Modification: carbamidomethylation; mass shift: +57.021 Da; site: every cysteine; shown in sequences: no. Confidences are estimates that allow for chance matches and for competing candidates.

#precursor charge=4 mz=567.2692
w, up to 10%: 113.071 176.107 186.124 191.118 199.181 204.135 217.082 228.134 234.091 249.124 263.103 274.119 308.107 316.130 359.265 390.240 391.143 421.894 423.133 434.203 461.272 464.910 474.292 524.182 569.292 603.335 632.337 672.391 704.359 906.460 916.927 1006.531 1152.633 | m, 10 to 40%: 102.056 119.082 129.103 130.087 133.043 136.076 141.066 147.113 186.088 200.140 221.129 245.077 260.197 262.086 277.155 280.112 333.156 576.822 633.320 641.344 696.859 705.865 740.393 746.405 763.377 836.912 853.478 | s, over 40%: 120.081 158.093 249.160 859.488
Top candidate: NAFTCFDEEGGGKIHEDVLK
Confidence: firm, 99%
Also possible: nothing close
PTMs: only the fixed ones
Monoisotopic mass: 2265.0372 Da
Precursor mass error: +4.6 ppm
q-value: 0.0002
Observed mass: 2265.048 Da
Annotated peaks: 147.113 is y1, 260.197 is y2, 359.265 is y3, 474.292 is y4, 603.335 is y5, 740.393 is y6, 853.478 is y7, 1152.633 is y11, 576.822 is y11(2+), 641.344 is y12(2+), 705.865 is y13(2+), 763.377 is y14(2+), 836.912 is y15(2+), 916.927 is y16(2+), 186.088 is b2, 333.156 is b3, 434.203 is b4, 129.103 is y1-18, 130.087 is y1-17, 632.337 is y12-18(2+), 696.859 is y13-18(2+), 316.130 is b3-17, 158.093 is a2, 186.124 is int(GK), 217.082 is int(DE-28), 221.129 is int(FT-28), 234.091 is int(TC-28), 245.077 is int(DE), 249.124 is int(FT), 262.086 is int(TC), 263.103 is int(FD), 280.112 is int(CF-28), 308.107 is int(CF), 423.133 is int(CFD), 524.182 is int(TCFD), 102.056 is imm E, 120.081 is imm F, 133.043 is imm C(cam)

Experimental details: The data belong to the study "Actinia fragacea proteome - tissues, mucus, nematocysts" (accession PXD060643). The sample was obtained from Actinia fragacea. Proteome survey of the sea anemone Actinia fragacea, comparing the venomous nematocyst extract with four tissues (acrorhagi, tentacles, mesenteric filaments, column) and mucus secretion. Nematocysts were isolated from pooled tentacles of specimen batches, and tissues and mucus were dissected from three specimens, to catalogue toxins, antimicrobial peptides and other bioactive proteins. Experimental condition: extract: SDT buffer protein extract, trypsin digest. The peptides come from proteins digested with trypsin. Tandem mass spectra were obtained on Q Exactive HF by means of HCD fragmentation.